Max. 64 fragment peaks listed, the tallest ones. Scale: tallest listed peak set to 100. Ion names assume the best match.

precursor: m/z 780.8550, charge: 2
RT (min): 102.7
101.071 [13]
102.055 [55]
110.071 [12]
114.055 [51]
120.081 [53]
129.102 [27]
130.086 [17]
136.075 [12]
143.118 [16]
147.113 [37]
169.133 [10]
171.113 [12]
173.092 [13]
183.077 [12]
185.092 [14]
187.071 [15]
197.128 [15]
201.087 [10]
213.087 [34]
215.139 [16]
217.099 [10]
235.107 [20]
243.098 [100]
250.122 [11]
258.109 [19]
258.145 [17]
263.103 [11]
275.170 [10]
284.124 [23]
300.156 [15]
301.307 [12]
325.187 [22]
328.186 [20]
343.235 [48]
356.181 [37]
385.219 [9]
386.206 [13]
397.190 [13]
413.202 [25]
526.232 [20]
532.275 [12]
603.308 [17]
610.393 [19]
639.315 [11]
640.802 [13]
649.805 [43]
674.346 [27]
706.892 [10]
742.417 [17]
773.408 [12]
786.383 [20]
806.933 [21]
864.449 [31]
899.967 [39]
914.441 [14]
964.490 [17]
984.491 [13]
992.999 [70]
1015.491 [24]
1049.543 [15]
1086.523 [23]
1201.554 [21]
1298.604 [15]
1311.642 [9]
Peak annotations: 147.113 y1; 250.122 y2; 397.190 y3; 526.232 y4; 639.315 y5; 786.383 y6; 914.441 y7; 1015.491 y8; 1086.523 y9; 1201.554 y10; 1298.604 y11; 649.805 y11^2+; 263.103 b2; 129.102 y1-H2O; 130.086 y1-NH3; 640.802 y11-H2O^2+; 235.107 a2; 284.124 int. PDA; 101.071 imm(Q); 102.055 imm(E); 120.081 imm(F)
Best match: FDPDATQFIEFCK [0.99]
Molecular formula: C72H101N15O22S
Monoisotopic mass: 1559.6966 Da
Intensity explained: 34%
Precursor neutral mass: 1559.695 Da

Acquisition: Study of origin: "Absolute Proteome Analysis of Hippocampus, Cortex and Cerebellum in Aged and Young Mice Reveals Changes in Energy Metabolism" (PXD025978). Source species: Mus musculus. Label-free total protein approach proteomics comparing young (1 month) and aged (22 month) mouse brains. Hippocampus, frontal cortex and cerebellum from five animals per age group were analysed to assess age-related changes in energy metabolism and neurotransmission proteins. Conditions of this sample: strain: C57BL/10J; extract: SDS lysate, MED FASP LysC and trypsin digest. Protease used: trypsin. MS instrument: Q Exactive HF | fragmentation: HCD.